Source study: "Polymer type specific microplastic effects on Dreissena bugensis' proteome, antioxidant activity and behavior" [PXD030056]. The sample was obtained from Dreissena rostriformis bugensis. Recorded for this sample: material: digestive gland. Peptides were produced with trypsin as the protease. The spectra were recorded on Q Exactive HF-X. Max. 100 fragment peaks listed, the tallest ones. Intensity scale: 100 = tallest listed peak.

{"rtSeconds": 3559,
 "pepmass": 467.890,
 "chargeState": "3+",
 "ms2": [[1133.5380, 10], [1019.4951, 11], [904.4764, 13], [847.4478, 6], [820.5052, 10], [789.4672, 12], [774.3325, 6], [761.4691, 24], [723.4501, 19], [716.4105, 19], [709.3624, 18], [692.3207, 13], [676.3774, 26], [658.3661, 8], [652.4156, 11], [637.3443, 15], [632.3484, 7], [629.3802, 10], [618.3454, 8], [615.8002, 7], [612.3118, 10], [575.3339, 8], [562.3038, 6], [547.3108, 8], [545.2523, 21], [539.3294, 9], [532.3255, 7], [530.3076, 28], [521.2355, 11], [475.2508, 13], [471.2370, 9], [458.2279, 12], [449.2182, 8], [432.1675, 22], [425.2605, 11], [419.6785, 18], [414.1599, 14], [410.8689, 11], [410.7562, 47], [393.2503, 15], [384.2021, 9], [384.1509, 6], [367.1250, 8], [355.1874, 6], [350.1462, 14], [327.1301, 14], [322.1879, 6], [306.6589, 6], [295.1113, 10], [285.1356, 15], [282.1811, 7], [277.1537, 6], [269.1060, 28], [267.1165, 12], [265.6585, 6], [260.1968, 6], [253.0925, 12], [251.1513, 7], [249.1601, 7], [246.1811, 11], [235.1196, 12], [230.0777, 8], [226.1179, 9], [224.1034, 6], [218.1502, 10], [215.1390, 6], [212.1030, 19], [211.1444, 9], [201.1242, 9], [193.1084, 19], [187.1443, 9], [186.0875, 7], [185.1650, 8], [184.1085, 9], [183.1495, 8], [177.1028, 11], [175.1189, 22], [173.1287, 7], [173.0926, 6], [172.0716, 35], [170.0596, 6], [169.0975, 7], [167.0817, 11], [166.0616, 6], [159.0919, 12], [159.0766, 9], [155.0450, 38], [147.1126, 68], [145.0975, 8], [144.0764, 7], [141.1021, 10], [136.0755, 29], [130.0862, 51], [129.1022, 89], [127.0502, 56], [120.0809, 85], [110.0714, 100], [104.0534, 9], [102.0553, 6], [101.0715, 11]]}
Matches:
1) GNPNDGMSVHFVK | 0.99
Modifications: none
Calculated mass: 1400.6507 Da
Matched intensity: 42%
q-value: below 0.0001
From protein: Apple domain-containing protein (DPMN_082494, A0A9D4BA75)
Residues: 984-996
Observed mass: 1400.648 Da
Assignments: 104.0534 [M immonium], 110.0714 [H immonium], 120.0809 [F immonium], 129.1022 [y1-18], 130.0862 [y1-17], 144.0764 [a2], 147.1126 [y1], 155.0450 [b2-17], 172.0716 [b2], 246.1811 [y2], 265.6585 [y4^2], 327.1301 [PND internal], 384.1509 [PNDG internal], 384.2021 [VHF internal], 393.2503 [y3], 410.8689 [y11^3], 471.2370 [SVHF internal], 530.3076 [y4], 615.8002 [y11^2], 629.3802 [y5], 716.4105 [y6], 847.4478 [y7], 904.4764 [y8], 1019.4951 [y9], 1133.5380 [y10]